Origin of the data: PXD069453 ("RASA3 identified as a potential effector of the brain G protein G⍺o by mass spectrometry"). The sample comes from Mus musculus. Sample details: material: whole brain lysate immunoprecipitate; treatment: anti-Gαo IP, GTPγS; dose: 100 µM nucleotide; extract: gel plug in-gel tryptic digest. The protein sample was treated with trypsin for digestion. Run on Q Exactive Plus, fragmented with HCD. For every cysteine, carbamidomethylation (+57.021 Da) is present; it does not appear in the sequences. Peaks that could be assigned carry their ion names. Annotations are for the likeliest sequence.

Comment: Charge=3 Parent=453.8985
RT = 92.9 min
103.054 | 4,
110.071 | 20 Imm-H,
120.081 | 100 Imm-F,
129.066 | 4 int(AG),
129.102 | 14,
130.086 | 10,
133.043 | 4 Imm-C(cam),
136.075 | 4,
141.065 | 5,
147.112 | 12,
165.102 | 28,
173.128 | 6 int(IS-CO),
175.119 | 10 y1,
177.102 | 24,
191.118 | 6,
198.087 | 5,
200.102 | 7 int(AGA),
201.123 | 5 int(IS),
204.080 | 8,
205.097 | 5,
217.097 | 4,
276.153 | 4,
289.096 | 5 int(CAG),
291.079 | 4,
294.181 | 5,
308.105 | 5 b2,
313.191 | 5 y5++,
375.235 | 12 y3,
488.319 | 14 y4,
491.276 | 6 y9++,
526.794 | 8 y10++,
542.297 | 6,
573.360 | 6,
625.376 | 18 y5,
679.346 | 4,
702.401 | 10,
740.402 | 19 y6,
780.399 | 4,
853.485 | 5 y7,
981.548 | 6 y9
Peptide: FCAGAIDHISIR
Confidence: confident, 99%
Other contenders: n/a
Calculated mass: 1358.6765 Da; Precursor error: -2.1 ppm; Backbone bonds with an ion: 8 of 11; Source protein: [F-actin]-monooxygenase MICAL3 (Mical3, Q8CJ19); Protein's organism: Mus musculus; Order not shown by the fragments: F1-C2, G4-A5, S10-I11